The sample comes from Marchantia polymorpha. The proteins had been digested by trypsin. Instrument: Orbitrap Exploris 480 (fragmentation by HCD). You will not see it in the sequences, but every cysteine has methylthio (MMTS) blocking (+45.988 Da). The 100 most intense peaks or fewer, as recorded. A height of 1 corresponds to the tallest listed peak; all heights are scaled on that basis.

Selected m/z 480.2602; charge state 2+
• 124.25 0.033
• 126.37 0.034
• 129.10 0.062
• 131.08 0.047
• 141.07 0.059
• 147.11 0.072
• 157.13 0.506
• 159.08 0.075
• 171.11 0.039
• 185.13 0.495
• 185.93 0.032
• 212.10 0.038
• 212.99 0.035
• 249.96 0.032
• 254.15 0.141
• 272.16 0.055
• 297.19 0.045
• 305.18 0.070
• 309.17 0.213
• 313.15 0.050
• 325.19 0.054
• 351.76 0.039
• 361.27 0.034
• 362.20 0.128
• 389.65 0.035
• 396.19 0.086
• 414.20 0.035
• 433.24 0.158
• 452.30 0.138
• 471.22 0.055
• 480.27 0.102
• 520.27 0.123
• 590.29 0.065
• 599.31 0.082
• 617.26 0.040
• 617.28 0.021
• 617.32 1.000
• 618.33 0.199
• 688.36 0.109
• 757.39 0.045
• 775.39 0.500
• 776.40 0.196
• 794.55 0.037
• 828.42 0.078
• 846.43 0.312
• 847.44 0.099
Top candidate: IASAPSAGTGK
Probability correct: 99%
Also possible: nothing close
Formula: C40H70N12O15 | Calculated monoisotopic mass: 958.5084 Da | Precursor mass error: -2.6 ppm | Explained intensity: 85% | Bonds covered: 9 of 10 | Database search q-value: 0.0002 | Protein match: fumarate hydratase (AXG93_1660s1030, A0A176VTA3) | Precursor neutral mass: 958.506 Da | Termini: one end was not made by the enzyme
Peak labels:
| m/z | ion |
|---|---|
| 617.32 | y7 |
| 157.13 | a2 |
| 775.39 | y9 |
| 185.13 | b2 |
| 846.43 | y10 |
| 309.17 | y7++ |
| 618.33 | y7 M+1 |
| 776.40 | y9 M+1 |
| 433.24 | y5 |
| 254.15 | b3-H2O |
| 362.20 | y4 |
| 520.27 | y6 |
| 688.36 | y8 |
| 847.44 | y10 M+1 |
| 599.31 | y7-H2O |
| 828.42 | y10-H2O |
| 159.08 | internal-AS |
| 147.11 | y1 |
| 305.18 | y3 |
| 129.10 | y1-H2O |
| 141.07 | internal-AS-H2O |
| 272.16 | b3 |
| 471.22 | internal-PSAGTG |
| 325.19 | b4-H2O |
| 313.15 | internal-PSAG |
| 131.08 | internal-AS-CO |
| 757.39 | y9-H2O |
| 414.20 | internal-PSAGT |